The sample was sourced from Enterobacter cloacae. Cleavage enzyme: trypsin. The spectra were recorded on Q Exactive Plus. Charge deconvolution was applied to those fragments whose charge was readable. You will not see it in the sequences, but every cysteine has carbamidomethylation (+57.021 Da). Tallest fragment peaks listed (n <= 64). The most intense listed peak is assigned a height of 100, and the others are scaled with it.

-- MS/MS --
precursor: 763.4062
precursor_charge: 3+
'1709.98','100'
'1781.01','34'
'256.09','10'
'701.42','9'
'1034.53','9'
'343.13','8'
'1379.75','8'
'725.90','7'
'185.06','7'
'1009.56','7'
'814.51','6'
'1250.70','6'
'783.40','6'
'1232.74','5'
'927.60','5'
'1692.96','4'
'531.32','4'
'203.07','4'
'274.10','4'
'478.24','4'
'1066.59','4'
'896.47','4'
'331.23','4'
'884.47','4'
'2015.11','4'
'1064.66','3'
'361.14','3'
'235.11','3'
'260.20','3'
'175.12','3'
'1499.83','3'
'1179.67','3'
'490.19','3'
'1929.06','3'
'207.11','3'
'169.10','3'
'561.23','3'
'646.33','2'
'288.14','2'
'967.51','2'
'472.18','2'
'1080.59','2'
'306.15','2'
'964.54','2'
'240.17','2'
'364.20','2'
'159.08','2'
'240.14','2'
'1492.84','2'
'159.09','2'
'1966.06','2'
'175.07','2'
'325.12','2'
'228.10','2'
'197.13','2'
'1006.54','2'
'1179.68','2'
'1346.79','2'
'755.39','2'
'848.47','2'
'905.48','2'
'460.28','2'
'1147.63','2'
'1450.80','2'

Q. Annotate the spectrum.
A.
  260.20 y2+
  331.23 y3+
  460.28 y4+
  531.32 y5+
  701.42 y7+
  814.51 y8+
  927.60 y9+
  1064.66 y10+
  1232.74 y12+
  1346.79 y13+
  1499.83 y14+
  1709.98 y16+
  1781.01 y17+
  964.54 y18++
  2015.11 y19+
  203.07 b2+
  274.10 b3+
  361.14 b4+
  1692.96 y16-NH3+
  185.06 b2-H2O+
  256.09 b3-H2O+
  343.13 b4-H2O+
  490.19 b5-H2O+
  561.23 b6-H2O+
  175.07 a2+
  159.08 int. SA
  169.10 int. AP
  207.11 int. SF-CO
  235.11 int. SF
  288.14 int. ASF-H2O
  306.15 int. ASF
  364.20 int. PLH[+15.9949]
  478.24 int. PLH[+15.9949]N
  646.33 int. PLH[+15.9949]NPA

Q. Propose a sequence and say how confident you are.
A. DSASFAPLH[+15.9949]NPAHLIGIAEALK
Conf.: 90%

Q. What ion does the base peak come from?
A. At m/z 1709.98 the ion is y16+, which denotes the last 16 residues (PLHNPAHLIGIAEALK), charge 1+.

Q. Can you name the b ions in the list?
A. b2, b3 and b4.